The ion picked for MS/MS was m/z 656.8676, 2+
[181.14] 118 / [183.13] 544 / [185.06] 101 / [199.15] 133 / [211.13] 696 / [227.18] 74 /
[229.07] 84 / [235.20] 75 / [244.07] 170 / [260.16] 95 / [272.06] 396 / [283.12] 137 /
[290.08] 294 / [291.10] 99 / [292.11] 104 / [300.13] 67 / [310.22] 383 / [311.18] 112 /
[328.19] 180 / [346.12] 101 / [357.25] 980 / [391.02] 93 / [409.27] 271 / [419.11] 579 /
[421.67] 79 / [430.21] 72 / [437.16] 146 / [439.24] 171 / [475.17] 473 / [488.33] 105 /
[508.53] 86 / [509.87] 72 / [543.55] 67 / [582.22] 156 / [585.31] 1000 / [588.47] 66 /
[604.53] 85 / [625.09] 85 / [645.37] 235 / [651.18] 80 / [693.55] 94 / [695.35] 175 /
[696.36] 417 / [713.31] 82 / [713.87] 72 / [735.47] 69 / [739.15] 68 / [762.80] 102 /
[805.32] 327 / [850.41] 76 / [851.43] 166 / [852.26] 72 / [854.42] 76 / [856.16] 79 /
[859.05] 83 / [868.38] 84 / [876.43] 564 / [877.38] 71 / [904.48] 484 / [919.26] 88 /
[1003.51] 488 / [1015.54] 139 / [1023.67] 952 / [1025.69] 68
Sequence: PLVVVC[Carbamidomethyl]GLPSSGK
Match confidence: 0.99
Alternatives: none close
PTMs: carbamidomethylation on C6; Formula: C58H101N15O17S; Share of listed intensity explained: 30%; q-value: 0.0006; From protein: Protein KTI12 homolog (Kti12, Q9D1R2); Protein's organism: Mus musculus; Neutral mass: 1311.721 Da
Fragment annotation: 211.13 [b2] | 183.13 [a2] | 1003.51 [y10] | 904.48 [y9] | 475.17 [y5] | 310.22 [b3] | 805.32 [y8] | 409.27 [b4] | 645.37 [y7] | 292.11 [b3-H2O] | 588.47 [y6]

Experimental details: The material is from Mus musculus. Experimental condition: material: oncogene-expressing (E1A, HRas G12V) mouse embryonic fibroblasts; genotype: control shRNA (Renilla); medium: DMEM with 10% FBS. The protein sample was treated with trypsin for digestion. Acquired on Orbitrap Eclipse with HCD. Fragment tolerance: 0.5 m/z.